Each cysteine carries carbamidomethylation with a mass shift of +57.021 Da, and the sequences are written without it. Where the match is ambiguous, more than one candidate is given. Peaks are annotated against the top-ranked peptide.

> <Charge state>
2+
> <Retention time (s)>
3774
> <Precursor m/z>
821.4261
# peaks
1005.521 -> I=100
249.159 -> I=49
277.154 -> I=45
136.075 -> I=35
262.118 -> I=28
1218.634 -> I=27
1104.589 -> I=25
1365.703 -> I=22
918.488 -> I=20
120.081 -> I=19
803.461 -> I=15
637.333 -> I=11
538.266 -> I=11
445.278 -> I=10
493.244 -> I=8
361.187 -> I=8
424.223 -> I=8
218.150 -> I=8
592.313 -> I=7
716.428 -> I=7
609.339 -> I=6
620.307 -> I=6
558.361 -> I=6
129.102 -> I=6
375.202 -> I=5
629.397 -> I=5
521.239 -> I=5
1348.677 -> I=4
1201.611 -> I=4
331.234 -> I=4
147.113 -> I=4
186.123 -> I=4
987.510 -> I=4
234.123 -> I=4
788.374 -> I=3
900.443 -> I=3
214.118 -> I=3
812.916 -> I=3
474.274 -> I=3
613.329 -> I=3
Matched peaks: immonium F at 120.08; y1-H2O at 129.10; immonium Y at 136.08; y1 at 147.11; internal-NV-CO at 186.12; internal-NV at 214.12; y2 at 218.15; internal-FN-CO at 234.12; a2 at 249.16; internal-FN at 262.12; b2 at 277.15; y3 at 331.23; internal-FNV at 361.19; internal-LFN at 375.20; b3 at 424.22; y4 at 445.28; internal-LFNV at 474.27; b4-NH3 at 521.24; b4 at 538.27; y5 at 558.36; a5 at 609.34; b5-NH3 at 620.31; y6 at 629.40; b5 at 637.33; y7 at 716.43; y8 at 803.46; precursor-NH3 2+ at 812.92; y9 at 918.49; y10-H2O at 987.51; y10 at 1005.52; y11 at 1104.59; y12-NH3 at 1201.61; y12 at 1218.63; y13-NH3 at 1348.68; y13 at 1365.70
Match: YLFNVSDSSALNLAK
Estimated confidence: firm
Molecular formula: C74H116N18O24
Monoisotopic mass: 1640.8410 Da
Mass error: -2.0 ppm
Explained intensity: 95%
Backbone bonds with an ion: 13 of 14
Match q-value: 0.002
Protein's organism: Homo sapiens
Neutral mass: 1640.838 Da
Specificity: one end was not made by the enzyme

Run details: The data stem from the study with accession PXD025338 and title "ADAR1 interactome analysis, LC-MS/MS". Sample species: Homo sapiens. Sample conditions: strain: HEK-293T; material: cells. Proteolytic enzyme: trypsin. Acquisition: HCD on Q Exactive.